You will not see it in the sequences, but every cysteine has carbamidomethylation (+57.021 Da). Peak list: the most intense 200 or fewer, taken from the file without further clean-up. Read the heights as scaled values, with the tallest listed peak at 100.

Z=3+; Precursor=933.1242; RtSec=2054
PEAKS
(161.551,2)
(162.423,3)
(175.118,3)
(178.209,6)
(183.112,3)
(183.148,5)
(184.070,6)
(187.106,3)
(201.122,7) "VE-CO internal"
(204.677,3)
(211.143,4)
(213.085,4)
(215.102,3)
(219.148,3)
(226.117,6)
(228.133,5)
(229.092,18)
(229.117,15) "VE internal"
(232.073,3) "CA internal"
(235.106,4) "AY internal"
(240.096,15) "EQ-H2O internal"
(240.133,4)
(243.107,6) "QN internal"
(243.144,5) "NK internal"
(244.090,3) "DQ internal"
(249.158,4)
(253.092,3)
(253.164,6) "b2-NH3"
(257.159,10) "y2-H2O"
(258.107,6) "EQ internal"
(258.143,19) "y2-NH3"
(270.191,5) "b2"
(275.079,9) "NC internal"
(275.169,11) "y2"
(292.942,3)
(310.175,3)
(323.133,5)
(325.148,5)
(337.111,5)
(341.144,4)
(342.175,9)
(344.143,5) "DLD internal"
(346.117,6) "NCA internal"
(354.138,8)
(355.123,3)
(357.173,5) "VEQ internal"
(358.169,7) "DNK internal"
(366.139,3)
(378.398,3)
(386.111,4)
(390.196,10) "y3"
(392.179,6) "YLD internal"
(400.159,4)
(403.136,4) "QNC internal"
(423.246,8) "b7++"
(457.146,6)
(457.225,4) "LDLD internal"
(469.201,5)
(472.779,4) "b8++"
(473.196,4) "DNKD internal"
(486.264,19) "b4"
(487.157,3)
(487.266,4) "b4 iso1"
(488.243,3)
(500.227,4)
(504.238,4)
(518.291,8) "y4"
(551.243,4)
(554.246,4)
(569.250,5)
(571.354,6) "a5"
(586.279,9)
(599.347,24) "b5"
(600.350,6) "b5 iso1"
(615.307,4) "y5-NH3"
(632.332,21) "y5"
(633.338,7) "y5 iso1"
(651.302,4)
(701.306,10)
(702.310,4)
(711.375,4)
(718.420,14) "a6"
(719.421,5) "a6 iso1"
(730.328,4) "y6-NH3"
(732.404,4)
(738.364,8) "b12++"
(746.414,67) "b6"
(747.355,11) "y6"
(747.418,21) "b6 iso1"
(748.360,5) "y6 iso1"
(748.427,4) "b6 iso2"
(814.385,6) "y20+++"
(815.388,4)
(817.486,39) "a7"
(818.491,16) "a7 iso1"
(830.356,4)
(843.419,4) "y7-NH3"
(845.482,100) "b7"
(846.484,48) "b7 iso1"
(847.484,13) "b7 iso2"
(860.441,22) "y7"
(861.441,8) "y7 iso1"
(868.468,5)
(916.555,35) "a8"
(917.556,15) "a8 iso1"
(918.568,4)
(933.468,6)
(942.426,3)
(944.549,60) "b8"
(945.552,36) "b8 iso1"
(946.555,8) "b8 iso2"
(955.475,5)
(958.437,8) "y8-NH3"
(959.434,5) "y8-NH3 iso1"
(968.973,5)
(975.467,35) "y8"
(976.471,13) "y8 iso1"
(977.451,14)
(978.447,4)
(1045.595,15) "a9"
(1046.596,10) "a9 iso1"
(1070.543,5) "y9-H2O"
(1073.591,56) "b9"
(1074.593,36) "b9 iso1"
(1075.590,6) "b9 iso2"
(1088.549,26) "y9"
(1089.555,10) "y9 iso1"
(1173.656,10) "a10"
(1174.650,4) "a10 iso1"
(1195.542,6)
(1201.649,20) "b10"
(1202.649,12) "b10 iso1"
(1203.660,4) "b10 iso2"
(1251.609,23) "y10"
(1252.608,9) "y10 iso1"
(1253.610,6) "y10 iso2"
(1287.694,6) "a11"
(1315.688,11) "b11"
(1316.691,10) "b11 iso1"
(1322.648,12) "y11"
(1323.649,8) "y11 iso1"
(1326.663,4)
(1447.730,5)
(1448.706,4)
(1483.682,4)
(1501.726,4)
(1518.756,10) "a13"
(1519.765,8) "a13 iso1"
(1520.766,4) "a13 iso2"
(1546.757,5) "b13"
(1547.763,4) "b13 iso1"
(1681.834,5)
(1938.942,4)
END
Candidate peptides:
* LRSEIFVVEQNCAYLDLDNKDQK (near certain)
Modifications: only the fixed ones | Formula: C121H193N33O41S | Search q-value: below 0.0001 | Source protein: GCN5-related N-acetyltransferase (Fjoh_3298, A5FEQ5) | Protein positions: 24-46 | Precursor neutral mass: 2796.351 Da

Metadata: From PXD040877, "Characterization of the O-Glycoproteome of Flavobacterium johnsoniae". Sample origin: Flavobacterium johnsoniae UW101. Experimental condition: strain: UW101; material: soluble fraction; extract: SDS-PAGE gel bands, trypsin digest. Cleaved with trypsin. Instrument used: Orbitrap Fusion Lumos.